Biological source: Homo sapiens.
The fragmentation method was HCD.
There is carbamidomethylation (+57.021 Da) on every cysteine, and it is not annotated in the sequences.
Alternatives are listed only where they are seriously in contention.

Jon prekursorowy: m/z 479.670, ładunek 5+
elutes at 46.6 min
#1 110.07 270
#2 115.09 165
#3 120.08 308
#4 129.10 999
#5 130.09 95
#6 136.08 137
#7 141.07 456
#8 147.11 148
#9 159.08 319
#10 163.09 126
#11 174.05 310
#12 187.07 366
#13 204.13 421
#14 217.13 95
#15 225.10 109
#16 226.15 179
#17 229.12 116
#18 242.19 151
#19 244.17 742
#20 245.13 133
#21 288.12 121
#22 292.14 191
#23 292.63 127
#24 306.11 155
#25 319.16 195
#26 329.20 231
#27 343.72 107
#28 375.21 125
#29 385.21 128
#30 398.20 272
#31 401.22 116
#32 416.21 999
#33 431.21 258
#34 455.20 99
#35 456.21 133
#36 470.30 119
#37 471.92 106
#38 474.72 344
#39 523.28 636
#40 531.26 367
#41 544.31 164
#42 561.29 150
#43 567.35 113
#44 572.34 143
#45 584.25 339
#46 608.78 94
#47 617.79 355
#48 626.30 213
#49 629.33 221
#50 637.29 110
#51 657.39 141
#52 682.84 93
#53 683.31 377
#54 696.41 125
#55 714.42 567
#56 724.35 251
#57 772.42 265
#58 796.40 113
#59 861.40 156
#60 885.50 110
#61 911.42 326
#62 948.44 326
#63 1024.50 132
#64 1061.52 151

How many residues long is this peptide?
Its length is 21 residues.

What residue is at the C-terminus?
K, that is, lysine.

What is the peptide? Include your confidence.
LKVEPFLPGHYEVLDLKPN(+0.98)GK
ID confidence: good

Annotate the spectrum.
147.11	y1
204.13	y2
319.16	y3
416.21	y4
544.31	y5
657.39	y6
329.20	y6^2
772.42	y7
885.50	y8
471.92	y12^3
523.28	y14^3
242.19	b2
470.30	b4
567.35	b5
714.42	b6
129.10	y1-H2O
130.09	y1-NH3
398.20	y4-H2O
696.41	b6-H2O
292.14	internal PGH
455.20	internal PGHY
584.25	internal PGHYE
683.31	internal PGHYEV
110.07	imm H
120.08	imm F
136.08	imm Y

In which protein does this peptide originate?
Asparagine synthetase [glutamine-hydrolyzing] (ASNS, P08243), residues 175 to 195.